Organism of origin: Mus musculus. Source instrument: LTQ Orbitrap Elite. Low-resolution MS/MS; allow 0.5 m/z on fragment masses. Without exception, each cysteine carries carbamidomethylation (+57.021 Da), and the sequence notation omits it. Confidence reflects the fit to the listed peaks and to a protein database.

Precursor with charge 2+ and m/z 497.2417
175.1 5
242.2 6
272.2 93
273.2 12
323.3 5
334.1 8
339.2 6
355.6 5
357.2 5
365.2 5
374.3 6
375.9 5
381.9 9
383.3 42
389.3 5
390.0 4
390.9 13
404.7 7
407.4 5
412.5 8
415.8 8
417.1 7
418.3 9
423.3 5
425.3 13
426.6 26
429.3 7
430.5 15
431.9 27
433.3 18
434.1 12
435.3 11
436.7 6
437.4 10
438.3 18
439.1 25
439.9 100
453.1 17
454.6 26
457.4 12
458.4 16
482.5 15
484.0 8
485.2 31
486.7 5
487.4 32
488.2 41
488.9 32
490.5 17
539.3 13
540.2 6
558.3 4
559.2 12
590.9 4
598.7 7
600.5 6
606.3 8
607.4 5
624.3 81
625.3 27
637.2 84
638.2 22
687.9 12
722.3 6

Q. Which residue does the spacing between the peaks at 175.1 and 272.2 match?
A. Delta = 97.1; match: proline (P) (residue mass 97.1).

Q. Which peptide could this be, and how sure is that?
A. DLKPST[+79.9663]PR (0.95)

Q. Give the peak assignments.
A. y7^2+ = 439.9, y2 = 272.2, y5 = 637.2, b6-98 = 624.3, y6^2+ = 383.3, precursor-18^2+ = 488.2, b6-98 isotope = 625.3, y5 isotope = 638.2, y3 = 453.1, y5-98 = 539.3, y7-98^2+ = 390.9, b3-18 = 339.2, b6 = 722.3, y1 = 175.1, b3 = 357.2

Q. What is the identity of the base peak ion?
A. The identity of the m/z 439.9 peak is y7^2+: the last 7 residues (LKPSTPR), charge 2+.

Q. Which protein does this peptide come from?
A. Nucleophosmin (Npm1, Q61937), residues 212 to 219.

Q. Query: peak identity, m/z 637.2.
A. The peak at m/z 637.2 is the ion y5, which here means the last 5 residues (PSTPR), charge 1+.